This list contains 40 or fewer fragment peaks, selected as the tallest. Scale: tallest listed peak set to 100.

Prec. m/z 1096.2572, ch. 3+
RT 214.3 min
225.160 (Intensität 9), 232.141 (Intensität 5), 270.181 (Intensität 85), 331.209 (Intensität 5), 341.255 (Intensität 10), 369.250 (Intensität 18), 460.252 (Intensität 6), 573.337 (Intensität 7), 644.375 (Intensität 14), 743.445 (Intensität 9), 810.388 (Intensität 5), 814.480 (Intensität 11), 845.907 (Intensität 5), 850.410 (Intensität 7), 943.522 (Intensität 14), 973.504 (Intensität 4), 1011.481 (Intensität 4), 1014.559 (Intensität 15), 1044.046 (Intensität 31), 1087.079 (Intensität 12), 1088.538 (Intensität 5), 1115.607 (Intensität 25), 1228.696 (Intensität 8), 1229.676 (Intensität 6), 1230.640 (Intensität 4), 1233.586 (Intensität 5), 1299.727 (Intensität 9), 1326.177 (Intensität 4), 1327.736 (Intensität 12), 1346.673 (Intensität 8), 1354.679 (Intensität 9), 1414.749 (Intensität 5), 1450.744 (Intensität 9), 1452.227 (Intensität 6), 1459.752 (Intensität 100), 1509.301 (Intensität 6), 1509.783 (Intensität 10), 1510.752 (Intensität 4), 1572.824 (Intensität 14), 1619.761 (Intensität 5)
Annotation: 232.141 y2, 331.209 y3, 460.252 y4, 573.337 y5, 644.375 y6, 743.445 y7, 814.480 y8, 943.522 y9, 1014.559 y10, 1115.607 y11, 1228.696 y12, 1299.727 y13, 1414.749 y14, 1572.824 y16, 1326.177 y27^2, 1354.679 y28^2, 1459.752 y30^2, 270.181 b3, 369.250 b4, 1450.744 y30-18^2, 341.255 a4
Assignment: GVIVPLGSTEQHGPTGAIGTDALTAEAVALEVGR (90%)
Formula: C142H236N40O49; Monoisotopic mass: 3285.7205 Da; Precursor mass error: +8.9 ppm; Explained intensity: 72%; Cleavages seen: 18 of 33; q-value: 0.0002; Order taken from the database: G1-I3, P5-L6, S8-I18, G19-T20, G33-R34

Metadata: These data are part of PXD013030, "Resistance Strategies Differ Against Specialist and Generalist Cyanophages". The sample: organism: Synechococcus; treatment: cyanophage infection. Proteins were cut into peptides with trypsin. The measurements used Q Exactive as the mass spectrometer and HCD for fragmentation.